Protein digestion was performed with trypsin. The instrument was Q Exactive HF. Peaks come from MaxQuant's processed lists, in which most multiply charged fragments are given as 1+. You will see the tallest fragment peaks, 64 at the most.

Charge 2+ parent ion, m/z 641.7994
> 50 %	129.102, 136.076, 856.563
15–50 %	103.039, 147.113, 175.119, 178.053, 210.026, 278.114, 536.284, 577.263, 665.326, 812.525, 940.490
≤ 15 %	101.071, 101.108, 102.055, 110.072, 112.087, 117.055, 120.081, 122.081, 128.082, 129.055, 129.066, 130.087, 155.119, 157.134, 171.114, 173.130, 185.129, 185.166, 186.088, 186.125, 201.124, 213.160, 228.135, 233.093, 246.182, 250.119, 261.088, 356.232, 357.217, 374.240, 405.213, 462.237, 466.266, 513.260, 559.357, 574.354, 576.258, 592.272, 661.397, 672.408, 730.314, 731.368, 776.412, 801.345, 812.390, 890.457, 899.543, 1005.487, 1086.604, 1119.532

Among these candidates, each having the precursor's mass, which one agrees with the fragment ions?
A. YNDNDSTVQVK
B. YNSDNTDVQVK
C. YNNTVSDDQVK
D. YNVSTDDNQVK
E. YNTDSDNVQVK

YNDNDSTVQVK (A).

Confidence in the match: 99%
Peak identities:
* 101.07 = imm Q
* 101.11 = imm K
* 129.10 = y1-H2O
* 130.09 = y1-NH3
* 136.08 = imm Y
* 147.11 = y1
* 246.18 = y2
* 250.12 = a2
* 261.09 = b2-NH3
* 278.11 = b2
* 356.23 = y3-H2O
* 357.22 = y3-NH3
* 374.24 = y3
* 574.35 = y5
* 661.40 = y6
* 776.41 = y7
* 890.46 = y8
* 1005.49 = y9
* 1119.53 = y10